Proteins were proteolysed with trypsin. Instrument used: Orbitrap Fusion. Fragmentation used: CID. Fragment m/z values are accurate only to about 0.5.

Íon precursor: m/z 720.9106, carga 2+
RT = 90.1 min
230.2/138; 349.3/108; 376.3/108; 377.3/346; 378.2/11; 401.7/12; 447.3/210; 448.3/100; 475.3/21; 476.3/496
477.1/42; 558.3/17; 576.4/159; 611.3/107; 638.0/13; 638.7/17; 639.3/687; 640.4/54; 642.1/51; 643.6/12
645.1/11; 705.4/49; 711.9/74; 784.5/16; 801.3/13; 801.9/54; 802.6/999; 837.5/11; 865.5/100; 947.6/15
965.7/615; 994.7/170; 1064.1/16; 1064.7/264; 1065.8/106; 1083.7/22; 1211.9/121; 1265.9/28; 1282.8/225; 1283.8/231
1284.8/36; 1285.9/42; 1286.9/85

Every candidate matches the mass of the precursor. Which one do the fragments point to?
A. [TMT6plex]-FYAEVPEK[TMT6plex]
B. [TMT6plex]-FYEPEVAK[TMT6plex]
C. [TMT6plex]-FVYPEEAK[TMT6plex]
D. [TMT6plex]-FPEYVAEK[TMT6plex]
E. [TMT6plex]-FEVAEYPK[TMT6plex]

Answer: C
b and y ions matched: 5 for A, 6 for B, 13 for C, 6 for D and 4 for E.

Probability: 99%
Marked peaks: 802.6 is y5 | 639.3 is b3 | 965.7 is y6 | 476.3 is b2 | 377.3 is b1 | 1064.7 is y7 | 447.3 is y2 | 994.7 is b6 | 576.4 is y3 | 376.3 is y1 | 349.3 is a1 | 611.3 is a3 | 1065.8 is y7 isotope | 865.5 is b5 | 711.9 is precursor-H2O++ | 640.4 is b3 isotope | 705.4 is y4 | 477.1 is b2 isotope | 784.5 is y5-H2O | 947.6 is y6-H2O | 378.2 is b1 isotope